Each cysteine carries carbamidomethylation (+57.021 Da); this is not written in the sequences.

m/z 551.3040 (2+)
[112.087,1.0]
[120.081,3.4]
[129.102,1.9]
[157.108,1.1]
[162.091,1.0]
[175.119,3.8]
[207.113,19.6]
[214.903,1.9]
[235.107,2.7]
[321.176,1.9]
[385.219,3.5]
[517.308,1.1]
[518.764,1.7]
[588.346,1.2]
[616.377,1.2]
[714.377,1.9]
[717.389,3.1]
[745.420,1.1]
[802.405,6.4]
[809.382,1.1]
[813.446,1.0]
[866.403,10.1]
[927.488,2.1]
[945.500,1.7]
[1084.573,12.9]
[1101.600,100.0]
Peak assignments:
175.12 → y1+ +R
588.35 → y5+
717.39 → y6+ +E
945.50 → y8+ +LD
385.22 → b3+ +RLD
714.38 → b6+ +ETV
813.45 → b7+ +V
927.49 → b8+ +N
157.11 → y1-H2O+
1101.60 → parent+
112.09 → immonium R-NH3
Top candidate: RLDETVVNR [90%]
Monoisotopic mass: 1100.5938 Da; Mass error: -0.3 ppm; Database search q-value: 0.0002; From protein: DNA mismatch repair protein Mlh1 (MLH1, P40692); Position in protein: 10-18; Protein's organism: Homo sapiens; Residues whose order the peaks leave open: L2-D3, T5-V6

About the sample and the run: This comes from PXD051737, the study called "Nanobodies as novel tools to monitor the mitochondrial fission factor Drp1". The sample analysed here came from Homo sapiens. The sample: strain: U2OS; material: cell lysate pull-down (bound fraction); extract: nanotrap immunoprecipitation. The enzyme used for digestion was trypsin. The instrument used was Q Exactive HF. Processing: isotope clusters collapsed and converted to charge 1; other peaks left as measured.